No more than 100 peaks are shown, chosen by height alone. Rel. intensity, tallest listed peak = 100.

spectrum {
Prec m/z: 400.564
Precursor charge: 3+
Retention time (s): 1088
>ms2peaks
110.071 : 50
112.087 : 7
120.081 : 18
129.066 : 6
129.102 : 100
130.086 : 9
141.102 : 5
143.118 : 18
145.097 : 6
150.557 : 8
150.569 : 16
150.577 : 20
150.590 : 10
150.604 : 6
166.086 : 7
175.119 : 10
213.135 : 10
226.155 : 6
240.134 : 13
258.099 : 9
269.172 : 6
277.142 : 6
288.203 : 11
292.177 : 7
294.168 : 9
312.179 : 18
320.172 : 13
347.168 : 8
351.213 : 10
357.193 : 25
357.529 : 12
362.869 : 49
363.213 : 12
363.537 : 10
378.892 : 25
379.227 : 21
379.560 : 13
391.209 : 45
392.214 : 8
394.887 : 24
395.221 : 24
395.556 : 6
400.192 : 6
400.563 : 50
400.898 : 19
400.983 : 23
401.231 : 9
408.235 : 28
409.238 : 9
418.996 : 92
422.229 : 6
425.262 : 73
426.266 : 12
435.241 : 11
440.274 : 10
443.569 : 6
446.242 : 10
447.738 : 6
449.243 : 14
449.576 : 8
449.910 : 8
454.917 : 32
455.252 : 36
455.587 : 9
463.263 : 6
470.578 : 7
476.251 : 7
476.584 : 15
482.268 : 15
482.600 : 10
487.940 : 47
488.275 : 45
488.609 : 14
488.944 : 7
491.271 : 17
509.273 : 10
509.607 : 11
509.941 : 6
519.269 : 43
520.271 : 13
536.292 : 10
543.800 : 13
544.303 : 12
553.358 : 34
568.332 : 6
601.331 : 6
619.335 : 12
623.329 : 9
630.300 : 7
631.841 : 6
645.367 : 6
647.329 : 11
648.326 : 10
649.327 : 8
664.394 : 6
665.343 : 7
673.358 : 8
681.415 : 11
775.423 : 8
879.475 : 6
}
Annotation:
- 288.203: y(2) +RI
- 425.262: y(3) +H
- 213.135: y(3)++
- 553.358: y(4) +K
- 681.415: y(5) +Q
- 320.172: b(2) +RY
- 391.209: b(3) +A
- 519.269: b(4) +Q
- 647.329: b(5) +Q
- 775.423: b(6) +K
- 408.235: y(3)-NH3
- 664.394: y(5)-NH3
- 630.300: b(5)-NH3
- 447.738: b(7)-H2O++
- 292.177: a(2)
- 363.213: a(3)
- 491.271: a(4)
- 619.335: a(5)
- 394.887: prec-NH3+++
- 400.563: prec+++
- 110.071: imm H
- 112.087: imm R-NH3
- 392.214: b(3) M+1
- 395.221: prec-NH3+++ M+1
- 395.556: prec-NH3+++ M+2
- 400.898: prec+++ M+1
- 401.231: prec+++ M+2
- 409.238: y(3)-NH3 M+1
- 426.266: y(3) M+1
- 520.271: b(4) M+1
Call: RYAQQKHRI, 0.99
Modifications: none | Formula: C52H86N20O13 | Explained intensity: 36% | Bond coverage: 6 of 8 | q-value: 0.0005 | From protein: Protein deacetylase HDAC6 (HDAC6, Q9UBN7) | Residues the ladder does not order: R1-Y2, R8-I9

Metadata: The sample was prepared from Homo sapiens. Sample details: extract: HLA-I bound peptides (immunoprecipitation). These peptides were analyzed without prior protease digestion. Fragmentation was carried out by HCD, with Orbitrap Fusion Lumos as the instrument.